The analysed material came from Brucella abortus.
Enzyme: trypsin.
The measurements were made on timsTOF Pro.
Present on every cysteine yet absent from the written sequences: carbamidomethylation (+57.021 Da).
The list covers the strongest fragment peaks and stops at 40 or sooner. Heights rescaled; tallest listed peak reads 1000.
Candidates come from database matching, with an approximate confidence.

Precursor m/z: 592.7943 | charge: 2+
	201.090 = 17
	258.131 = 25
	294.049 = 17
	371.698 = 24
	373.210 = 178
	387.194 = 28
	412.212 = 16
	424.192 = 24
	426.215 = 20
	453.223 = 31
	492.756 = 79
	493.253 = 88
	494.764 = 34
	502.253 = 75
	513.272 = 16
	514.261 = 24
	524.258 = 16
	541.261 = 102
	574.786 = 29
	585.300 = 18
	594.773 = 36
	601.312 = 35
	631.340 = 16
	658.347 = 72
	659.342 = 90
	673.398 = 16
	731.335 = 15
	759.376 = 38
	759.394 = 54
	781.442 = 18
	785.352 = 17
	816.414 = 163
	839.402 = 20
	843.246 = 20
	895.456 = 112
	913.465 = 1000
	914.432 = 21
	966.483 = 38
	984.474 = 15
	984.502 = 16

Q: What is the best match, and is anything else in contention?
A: EAAPGTGVEPEK
Chance of being right: 0.99

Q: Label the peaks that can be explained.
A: b2 (201.090); y3 (373.210); y10++ (492.756); y10++ M+1 (493.253); y4 (502.253); int(PGTGVE) (541.261); y6 (658.347); y7 (759.394); y8 (816.414); y9-H2O (895.456); y9 (913.465); y10-H2O (966.483); y10 (984.502)

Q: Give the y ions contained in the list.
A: y3, y4, y6, y7, y8, y9 and y10.